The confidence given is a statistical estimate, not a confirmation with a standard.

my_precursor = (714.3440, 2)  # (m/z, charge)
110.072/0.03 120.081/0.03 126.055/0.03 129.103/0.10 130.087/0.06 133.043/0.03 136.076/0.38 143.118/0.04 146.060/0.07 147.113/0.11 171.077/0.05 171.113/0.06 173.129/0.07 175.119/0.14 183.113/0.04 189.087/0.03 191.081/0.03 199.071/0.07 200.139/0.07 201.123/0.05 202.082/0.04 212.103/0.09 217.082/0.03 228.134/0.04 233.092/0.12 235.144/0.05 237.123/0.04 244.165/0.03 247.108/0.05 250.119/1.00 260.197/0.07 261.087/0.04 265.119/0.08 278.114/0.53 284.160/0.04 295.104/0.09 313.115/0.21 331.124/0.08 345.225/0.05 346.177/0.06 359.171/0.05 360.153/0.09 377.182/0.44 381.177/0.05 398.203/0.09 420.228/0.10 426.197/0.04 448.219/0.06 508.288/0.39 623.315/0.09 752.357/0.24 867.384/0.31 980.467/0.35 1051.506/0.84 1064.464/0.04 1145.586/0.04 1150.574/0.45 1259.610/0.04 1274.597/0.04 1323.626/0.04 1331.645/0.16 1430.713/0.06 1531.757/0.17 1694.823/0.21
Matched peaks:
175.119,y1 +R
345.225,y3 +GL
508.288,y4 +Y
623.315,y5 +D
752.357,y6 +E
867.384,y7 +D
980.467,y8 +L
1051.506,y9 +A
1150.574,y10 +V
278.114,b2 +NY
377.182,b3 +V
448.219,b4 +A
261.087,b2-NH3
359.171,b3-H2O
360.153,b3-NH3
250.119,a2
143.118,VA-CO internal
171.113,VA internal
136.076,immonium Y
Candidate peptides:
- NYVALDEDYGLR [0.99]
Mods: none | Molecular formula: C63H94N16O22 | Calculated mass: 1426.6729 Da | Precursor mass error: +0.4 ppm | Intensity explained: 64% | Backbone bonds with an ion: 9 of 11 | Measured neutral mass: 1426.673 Da

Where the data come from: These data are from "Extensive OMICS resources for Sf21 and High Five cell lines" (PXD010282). Organisms in this study: Spodoptera frugiperda and Trichoplusia ni. Protein digestion was performed with trypsin. These are deconvoluted peaks, so an ion of higher charge, the precursor included, can appear at its 1+ m/z.